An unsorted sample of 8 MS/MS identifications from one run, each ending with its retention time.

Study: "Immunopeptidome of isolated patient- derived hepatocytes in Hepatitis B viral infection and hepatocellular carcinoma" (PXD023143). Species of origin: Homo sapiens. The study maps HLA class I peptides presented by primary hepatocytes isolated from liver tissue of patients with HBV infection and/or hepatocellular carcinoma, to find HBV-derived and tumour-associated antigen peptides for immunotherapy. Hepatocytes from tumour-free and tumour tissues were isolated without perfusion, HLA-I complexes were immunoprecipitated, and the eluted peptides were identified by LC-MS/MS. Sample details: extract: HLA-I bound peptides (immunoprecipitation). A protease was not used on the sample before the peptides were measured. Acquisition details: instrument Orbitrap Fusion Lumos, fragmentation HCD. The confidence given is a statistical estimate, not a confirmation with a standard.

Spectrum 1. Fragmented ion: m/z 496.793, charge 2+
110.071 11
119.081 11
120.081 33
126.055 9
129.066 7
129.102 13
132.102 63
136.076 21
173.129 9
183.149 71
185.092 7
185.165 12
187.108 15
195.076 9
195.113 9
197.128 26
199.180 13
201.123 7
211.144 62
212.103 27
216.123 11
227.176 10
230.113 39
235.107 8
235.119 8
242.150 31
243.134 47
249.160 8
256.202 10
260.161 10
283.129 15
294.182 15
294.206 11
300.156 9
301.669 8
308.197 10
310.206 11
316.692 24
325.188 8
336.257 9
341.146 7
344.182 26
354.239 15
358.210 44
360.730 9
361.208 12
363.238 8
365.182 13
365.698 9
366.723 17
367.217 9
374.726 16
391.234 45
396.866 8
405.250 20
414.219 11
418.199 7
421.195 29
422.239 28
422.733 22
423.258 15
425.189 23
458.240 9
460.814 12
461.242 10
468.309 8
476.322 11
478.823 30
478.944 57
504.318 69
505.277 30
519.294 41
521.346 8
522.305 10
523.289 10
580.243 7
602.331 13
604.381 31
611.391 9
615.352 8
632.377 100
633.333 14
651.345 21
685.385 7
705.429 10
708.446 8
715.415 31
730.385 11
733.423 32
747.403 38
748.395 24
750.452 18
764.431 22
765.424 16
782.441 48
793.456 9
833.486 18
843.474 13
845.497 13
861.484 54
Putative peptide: LPPPVQTQI, probable, 85%; PLPPVQTQI, outside chance, 15%
These differ by one swap of neighbours.
Assignments, assuming the first:
132.102  y1 +I
260.161  y2 +Q
361.208  y3 +T
685.385  y6 +PVQ
782.441  y7 +P
211.144  b2 +LP
308.197  b3 +P
405.250  b4 +P
504.318  b5 +V
632.377  b6 +Q
733.423  b7 +T
861.484  b8 +Q
242.150  y2-H2O
243.134  y2-NH3
344.182  y3-NH3
764.431  y7-H2O
615.352  b6-NH3
715.415  b7-H2O
843.474  b8-H2O
183.149  a2
476.322  a5
604.381  a6
705.429  a7
833.486  a8
294.182  int PPV
325.188  int PVQ
391.234  int PPPV
422.239  int PPVQ
519.294  int PPPVQ
523.289  int PPVQT
651.345  int PPVQTQ
Elution time: 61.3 minutes

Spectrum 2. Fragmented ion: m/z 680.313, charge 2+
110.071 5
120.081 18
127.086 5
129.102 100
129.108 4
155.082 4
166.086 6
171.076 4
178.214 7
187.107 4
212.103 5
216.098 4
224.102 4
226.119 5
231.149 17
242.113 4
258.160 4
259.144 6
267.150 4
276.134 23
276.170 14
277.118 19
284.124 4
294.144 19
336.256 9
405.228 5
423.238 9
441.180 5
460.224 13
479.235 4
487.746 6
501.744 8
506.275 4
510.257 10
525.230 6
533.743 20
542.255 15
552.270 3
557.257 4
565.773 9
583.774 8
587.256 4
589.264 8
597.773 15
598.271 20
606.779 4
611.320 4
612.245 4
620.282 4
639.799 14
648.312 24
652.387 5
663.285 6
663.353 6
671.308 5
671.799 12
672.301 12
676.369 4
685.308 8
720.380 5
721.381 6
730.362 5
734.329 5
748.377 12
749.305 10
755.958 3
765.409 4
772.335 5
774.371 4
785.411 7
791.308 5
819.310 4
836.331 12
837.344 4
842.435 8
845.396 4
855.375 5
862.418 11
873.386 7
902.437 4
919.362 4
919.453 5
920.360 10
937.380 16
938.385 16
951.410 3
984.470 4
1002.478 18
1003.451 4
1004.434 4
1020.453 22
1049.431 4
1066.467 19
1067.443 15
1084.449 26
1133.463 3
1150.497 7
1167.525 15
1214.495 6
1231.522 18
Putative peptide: KFFTSHNGM[+15.9949]QF, secure, 99%
Assignments:
166.086  y1 +F
294.144  y2 +Q
441.180  y3 +M[+15.9949]
612.245  y5 +NG
749.305  y6 +H
836.331  y7 +S
937.380  y8 +T
1084.449  y9 +F
1231.522  y10 +F
276.170  b2 +KF
423.238  b3 +F
611.320  b5 +TS
748.377  b6 +H
862.418  b7 +N
919.453  b8 +G
460.224  b8²⁺
1066.467  b9 +M[+15.9949]
533.743  b9²⁺
597.773  b10²⁺ +Q
276.134  y2-H2O
277.118  y2-NH3
685.308  y6-CH4SO
772.335  y7-CH4SO
819.310  y7-NH3
873.386  y8-CH4SO
919.362  y8-H2O
920.360  y8-NH3
1020.453  y9-CH4SO
1167.525  y10-CH4SO
1214.495  y10-NH3
258.160  b2-H2O
259.144  b2-NH3
405.228  b3-H2O
506.275  b4-H2O
730.362  b6-H2O
845.396  b7-NH3
1002.478  b9-CH4SO
525.230  b9-NH3²⁺
589.264  b10-NH3²⁺
720.380  a6
648.312  prec-CH4SO²⁺
671.308  prec-H2O²⁺
671.799  prec-NH3²⁺
110.071  imm. H
120.081  imm. F
598.271  b10²⁺ isotope
672.301  prec-NH3²⁺ isotope
938.385  y8 isotope
Elution time: 45.2 minutes

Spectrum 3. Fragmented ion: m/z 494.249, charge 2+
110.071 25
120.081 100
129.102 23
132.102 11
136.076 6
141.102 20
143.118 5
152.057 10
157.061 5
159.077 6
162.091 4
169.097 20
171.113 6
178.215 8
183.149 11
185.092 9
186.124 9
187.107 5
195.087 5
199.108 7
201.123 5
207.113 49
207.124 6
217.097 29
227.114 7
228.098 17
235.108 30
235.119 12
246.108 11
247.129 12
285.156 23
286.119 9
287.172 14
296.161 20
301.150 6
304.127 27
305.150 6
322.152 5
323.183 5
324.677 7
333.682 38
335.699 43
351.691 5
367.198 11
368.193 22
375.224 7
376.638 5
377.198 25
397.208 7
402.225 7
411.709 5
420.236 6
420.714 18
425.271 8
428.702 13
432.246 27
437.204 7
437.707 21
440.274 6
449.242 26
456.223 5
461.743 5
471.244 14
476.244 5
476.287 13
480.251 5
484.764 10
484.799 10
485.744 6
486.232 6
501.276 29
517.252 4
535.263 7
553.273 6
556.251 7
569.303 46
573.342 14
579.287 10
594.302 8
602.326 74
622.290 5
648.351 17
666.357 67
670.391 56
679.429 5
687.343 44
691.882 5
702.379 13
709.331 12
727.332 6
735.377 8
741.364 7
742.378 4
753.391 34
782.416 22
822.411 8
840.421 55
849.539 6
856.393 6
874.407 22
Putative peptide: FSSPHGKDL, secure, 99%
Assignments:
132.102  y1 +L
247.129  y2 +D
375.224  y3 +K
432.246  y4 +G
569.303  y5 +H
285.156  y5²⁺
666.357  y6 +P
333.682  y6²⁺
753.391  y7 +S
377.198  y7²⁺
840.421  y8 +S
420.714  y8²⁺
235.108  b2 +FS
556.251  b5 +SPH
741.364  b7 +GK
856.393  b8 +D
428.702  b8²⁺
648.351  y6-H2O
324.677  y6-H2O²⁺
735.377  y7-H2O
368.193  y7-H2O²⁺
822.411  y8-H2O
411.709  y8-H2O²⁺
217.097  b2-H2O
304.127  b3-H2O
207.113  a2
185.092  int SP
186.124  int GK
195.087  int HG
207.124  int PH-CO
235.119  int PH
301.150  int GKD
322.152  int SPH
323.183  int HGK
420.236  int PHGK
535.263  int PHGKD
110.071  imm. H
120.081  imm. F
Elution time: 31.6 minutes

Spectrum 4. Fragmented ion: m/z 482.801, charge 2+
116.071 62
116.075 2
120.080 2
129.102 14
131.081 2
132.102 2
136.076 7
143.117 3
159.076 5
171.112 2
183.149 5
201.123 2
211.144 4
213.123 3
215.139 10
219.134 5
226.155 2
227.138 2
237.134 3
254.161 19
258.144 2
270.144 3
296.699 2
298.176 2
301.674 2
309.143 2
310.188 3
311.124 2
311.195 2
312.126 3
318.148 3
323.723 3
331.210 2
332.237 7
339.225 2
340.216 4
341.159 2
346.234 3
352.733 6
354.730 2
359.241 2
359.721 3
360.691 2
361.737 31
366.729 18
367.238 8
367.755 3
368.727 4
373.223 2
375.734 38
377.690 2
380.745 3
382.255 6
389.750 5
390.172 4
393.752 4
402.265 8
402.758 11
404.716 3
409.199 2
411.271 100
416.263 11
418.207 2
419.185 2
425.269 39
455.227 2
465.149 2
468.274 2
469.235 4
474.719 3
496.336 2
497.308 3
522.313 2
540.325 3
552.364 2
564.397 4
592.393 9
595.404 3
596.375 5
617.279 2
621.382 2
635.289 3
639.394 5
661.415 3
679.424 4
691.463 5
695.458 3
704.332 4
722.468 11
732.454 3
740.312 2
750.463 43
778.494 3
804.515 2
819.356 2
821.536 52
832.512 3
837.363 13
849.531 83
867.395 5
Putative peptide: RPKPLSAVP, secure, 99%
Assignments:
116.071  y1 +P
215.139  y2 +V
254.161  b2 +RP
382.255  b3 +K
592.393  b5 +PL
296.699  b5²⁺
679.424  b6 +S
340.216  b6²⁺
750.463  b7 +A
375.734  b7²⁺
849.531  b8 +V
425.269  b8²⁺
237.134  b2-NH3
661.415  b6-H2O
331.210  b6-H2O²⁺
732.454  b7-H2O
366.729  b7-H2O²⁺
832.512  b8-NH3
416.263  b8-H2O²⁺
564.397  a5
722.468  a7
821.536  a8
131.081  int SA-CO
143.117  int AV-CO
159.076  int SA
171.112  int AV
183.149  int PL-CO
201.123  int LS
211.144  int PL
226.155  int PK
258.144  int SAV
298.176  int PLS
Elution time: 38.0 minutes

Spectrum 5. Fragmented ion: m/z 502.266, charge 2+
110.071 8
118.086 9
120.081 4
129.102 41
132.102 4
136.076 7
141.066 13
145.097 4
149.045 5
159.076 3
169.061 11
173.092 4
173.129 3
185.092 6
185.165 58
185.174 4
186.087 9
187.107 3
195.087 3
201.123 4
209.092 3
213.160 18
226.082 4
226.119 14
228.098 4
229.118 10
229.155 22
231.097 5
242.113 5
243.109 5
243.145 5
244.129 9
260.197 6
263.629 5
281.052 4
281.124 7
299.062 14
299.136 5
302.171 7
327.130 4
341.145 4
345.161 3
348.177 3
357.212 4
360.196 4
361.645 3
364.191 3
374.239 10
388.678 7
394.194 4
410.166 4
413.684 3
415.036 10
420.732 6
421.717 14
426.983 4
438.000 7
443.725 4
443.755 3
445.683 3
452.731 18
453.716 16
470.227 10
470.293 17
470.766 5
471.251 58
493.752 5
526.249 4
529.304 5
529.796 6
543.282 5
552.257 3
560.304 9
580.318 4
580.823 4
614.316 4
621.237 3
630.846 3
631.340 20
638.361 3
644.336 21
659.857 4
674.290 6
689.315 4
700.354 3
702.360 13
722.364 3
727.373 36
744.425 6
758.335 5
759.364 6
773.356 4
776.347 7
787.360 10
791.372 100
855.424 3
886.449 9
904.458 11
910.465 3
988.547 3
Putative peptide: VIM[+15.9949]DRAPSV, secure, 99%
Assignments:
118.086  y1 +V
302.171  y3 +PS
529.304  y5 +RA
644.336  y6 +D
791.372  y7 +M[+15.9949]
904.458  y8 +I
452.731  y8²⁺
213.160  b2 +VI
360.196  b3 +M[+15.9949]
702.360  b6 +DRA
886.449  b8 +PS
443.725  b8²⁺
187.107  y2-H2O
727.373  y7-CH4SO
773.356  y7-H2O
420.732  y8-CH4SO²⁺
638.361  b6-CH4SO
185.165  a2
493.752  prec-NH3²⁺
Elution time: 39.2 minutes

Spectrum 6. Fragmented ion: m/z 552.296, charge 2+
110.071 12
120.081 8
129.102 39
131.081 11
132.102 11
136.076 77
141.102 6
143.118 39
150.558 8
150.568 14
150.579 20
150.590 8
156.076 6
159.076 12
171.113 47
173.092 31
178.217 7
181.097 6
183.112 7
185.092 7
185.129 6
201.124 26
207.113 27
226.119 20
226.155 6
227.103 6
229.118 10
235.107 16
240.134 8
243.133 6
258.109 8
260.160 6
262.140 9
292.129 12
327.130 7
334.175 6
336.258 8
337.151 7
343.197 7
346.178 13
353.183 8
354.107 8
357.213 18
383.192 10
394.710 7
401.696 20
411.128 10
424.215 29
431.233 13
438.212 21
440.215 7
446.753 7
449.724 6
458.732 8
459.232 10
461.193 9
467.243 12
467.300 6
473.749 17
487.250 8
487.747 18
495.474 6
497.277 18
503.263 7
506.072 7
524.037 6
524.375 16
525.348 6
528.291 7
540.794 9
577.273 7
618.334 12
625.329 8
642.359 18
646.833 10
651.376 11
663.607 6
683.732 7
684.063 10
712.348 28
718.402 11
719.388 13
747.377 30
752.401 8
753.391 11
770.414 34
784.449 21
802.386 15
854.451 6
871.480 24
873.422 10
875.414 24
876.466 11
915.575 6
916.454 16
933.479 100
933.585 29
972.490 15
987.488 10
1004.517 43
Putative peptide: VAYQREPQI, secure, 99%
Assignments:
132.102  y1 +I
260.160  y2 +Q
357.213  y3 +P
642.359  y5 +RE
770.414  y6 +Q
933.479  y7 +Y
467.243  y7²⁺
1004.517  y8 +A
171.113  b2 +VA
334.175  b3 +Y
618.334  b5 +QR
747.377  b6 +E
972.490  b8 +PQ
243.133  y2-NH3
625.329  y5-NH3
752.401  y6-H2O
753.391  y6-NH3
916.454  y7-NH3
458.732  y7-NH3²⁺
987.488  y8-NH3
143.118  a2
719.388  a6
577.273  int YQRE
136.076  imm. Y
Elution time: 43.7 minutes

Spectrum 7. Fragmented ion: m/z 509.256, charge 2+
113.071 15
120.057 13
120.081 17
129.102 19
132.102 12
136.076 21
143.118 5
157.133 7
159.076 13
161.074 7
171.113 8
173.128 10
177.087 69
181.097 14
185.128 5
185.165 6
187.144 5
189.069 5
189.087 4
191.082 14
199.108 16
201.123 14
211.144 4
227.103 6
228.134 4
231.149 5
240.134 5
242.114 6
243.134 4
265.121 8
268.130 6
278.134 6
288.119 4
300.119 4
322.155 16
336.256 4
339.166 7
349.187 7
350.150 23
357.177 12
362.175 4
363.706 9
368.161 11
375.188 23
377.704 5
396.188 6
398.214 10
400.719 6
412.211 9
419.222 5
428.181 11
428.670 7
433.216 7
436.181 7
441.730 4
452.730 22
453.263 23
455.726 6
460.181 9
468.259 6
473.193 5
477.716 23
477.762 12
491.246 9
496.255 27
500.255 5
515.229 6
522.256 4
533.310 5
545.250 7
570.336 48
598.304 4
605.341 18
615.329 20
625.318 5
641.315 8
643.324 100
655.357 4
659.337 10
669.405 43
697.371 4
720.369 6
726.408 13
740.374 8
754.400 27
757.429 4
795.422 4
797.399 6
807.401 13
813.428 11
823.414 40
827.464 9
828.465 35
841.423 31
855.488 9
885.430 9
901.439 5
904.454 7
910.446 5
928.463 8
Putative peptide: KGYFFPTSA, secure, 99%
Assignments:
177.087  y2 +SA
278.134  y3 +T
375.188  y4 +P
522.256  y5 +F
349.187  b3 +KGY
496.255  b4 +F
643.324  b5 +F
740.374  b6 +P
841.423  b7 +T
928.463  b8 +S
159.076  y2-H2O
357.177  y4-H2O
625.318  b5-H2O
362.175  b6-NH3²⁺
823.414  b7-H2O
412.211  b7-H2O²⁺
910.446  b8-H2O
455.726  b8-H2O²⁺
468.259  a4
615.329  a5
813.428  a7
500.255  prec-H2O²⁺
368.161  int GYF
515.229  int GYFF
120.081  imm. F
136.076  imm. Y
Elution time: 62.3 minutes

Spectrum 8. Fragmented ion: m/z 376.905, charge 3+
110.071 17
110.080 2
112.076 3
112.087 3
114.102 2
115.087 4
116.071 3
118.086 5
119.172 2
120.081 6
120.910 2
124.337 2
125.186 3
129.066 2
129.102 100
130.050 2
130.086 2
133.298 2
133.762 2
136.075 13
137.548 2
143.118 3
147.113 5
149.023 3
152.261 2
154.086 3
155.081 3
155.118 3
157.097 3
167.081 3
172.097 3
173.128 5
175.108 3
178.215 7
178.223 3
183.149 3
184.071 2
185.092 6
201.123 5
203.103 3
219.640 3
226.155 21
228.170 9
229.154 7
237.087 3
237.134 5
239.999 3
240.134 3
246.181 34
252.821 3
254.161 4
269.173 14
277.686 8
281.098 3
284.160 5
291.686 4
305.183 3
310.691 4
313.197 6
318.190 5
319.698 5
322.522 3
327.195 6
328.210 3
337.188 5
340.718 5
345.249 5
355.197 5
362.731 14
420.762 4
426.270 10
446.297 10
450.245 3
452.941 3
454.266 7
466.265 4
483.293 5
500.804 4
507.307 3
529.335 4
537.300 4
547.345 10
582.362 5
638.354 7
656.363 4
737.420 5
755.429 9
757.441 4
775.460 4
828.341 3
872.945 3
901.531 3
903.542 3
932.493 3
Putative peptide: KPKEVTTVKV, secure, 99%
Assignments:
118.086  y1 +V
246.181  y2 +K
345.249  y3 +V
173.128  y3²⁺
446.297  y4 +T
547.345  y5 +T
775.460  y7 +EV
903.542  y8 +K
500.804  y9²⁺ +P
226.155  b2 +KP
483.293  b4 +KE
582.362  b5 +V
291.686  b5²⁺
228.170  y2-H2O
229.154  y2-NH3
529.335  y5-H2O
757.441  y7-H2O
466.265  b4-NH3
337.188  int PKE-H2O
355.197  int PKE
454.266  int PKEV
656.363  int PKEVTT
Elution time: 27.9 minutes